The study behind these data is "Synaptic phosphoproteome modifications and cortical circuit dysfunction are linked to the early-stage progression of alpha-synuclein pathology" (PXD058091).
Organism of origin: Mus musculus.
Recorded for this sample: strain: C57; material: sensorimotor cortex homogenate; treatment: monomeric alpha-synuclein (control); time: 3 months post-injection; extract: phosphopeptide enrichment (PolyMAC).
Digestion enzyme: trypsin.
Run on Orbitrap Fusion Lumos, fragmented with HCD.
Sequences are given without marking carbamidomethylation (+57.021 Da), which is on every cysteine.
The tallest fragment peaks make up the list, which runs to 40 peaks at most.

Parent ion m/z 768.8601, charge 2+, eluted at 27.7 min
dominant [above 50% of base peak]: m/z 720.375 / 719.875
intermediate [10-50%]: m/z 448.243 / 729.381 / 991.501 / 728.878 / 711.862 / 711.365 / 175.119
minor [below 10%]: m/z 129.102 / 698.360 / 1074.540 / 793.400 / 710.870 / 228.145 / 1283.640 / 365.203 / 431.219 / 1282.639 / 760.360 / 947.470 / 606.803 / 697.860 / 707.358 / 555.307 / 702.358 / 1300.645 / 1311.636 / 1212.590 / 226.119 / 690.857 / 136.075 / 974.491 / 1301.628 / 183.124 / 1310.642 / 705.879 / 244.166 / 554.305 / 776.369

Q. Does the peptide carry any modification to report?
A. Yes, it carries phosphorylation on T4.

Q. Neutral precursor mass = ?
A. 1535.706 Da = 2 × (m/z − 1.00728).

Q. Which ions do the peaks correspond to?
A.
175.119 → y1
793.400 → y7
991.501 → y9
228.145 → b2
365.203 → b3
776.369 → y7-NH3
1074.540 → y10-H3PO4
1282.639 → y12-H3PO4
448.243 → b4-H3PO4
719.875 → precursor-H3PO4^2
136.075 → immonium Y
720.375 → precursor-H3PO4^2 isotope
1283.640 → y12-H3PO4 isotope

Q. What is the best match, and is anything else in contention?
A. RAHT[Phospho]PTPGIYMGR (secure)